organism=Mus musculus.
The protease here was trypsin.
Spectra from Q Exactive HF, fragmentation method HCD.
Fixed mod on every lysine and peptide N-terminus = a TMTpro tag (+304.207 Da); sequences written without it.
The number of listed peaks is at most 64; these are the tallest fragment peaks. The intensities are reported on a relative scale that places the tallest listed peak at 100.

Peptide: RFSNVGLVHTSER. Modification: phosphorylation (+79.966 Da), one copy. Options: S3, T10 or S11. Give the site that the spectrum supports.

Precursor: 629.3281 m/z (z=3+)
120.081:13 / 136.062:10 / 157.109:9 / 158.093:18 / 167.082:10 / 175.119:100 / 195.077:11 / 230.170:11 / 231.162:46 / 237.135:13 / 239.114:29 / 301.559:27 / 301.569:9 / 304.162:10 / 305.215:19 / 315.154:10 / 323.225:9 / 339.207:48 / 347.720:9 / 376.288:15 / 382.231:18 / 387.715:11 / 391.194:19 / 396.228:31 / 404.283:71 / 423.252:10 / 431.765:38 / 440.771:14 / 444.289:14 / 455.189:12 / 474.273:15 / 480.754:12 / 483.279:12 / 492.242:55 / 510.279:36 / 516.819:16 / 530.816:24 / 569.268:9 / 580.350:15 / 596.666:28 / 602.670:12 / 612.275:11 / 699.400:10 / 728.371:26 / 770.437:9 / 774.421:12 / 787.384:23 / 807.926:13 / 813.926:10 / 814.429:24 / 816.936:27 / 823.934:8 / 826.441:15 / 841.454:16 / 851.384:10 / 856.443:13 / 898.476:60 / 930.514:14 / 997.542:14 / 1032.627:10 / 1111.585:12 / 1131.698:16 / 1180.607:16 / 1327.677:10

A fit to y4+ at 492.242, y6+ at 728.371 and y8+ at 898.476 is obtained with S3 and not with T10. The ions y4+ at 492.242, y6+ at 728.371 and y8+ at 898.476 fit S3 and not S11. Site assignment: S3 (RFS[+79.9663]NVGLVHTSER).

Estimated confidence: confident
Peak labels: [(120.081, "imm. F"), (157.109, "y1-H2O+"), (158.093, "y1-NH3+"), (175.119, "y1+"), (231.162, "b1++"), (237.135, "int(VH)"), (239.114, "int(HT)"), (304.162, "y2+"), (305.215, "cleaved tag"), (315.154, "y5++"), (339.207, "b3-H3PO4++"), (391.194, "y3+"), (396.228, "b4-H3PO4++"), (455.189, "int(HTSE)"), (474.273, "b6-H3PO4++"), (492.242, "y4+"), (530.816, "b7-H3PO4++"), (580.350, "b8-H3PO4++"), (596.666, "parent-H3PO4+++"), (612.275, "y5-NH3+"), (699.400, "b10-H3PO4++"), (728.371, "y6+"), (841.454, "y7+"), (898.476, "y8+"), (997.542, "y9+"), (1111.585, "y10+"), (1180.607, "y11-H3PO4+"), (1327.677, "y12-H3PO4+")]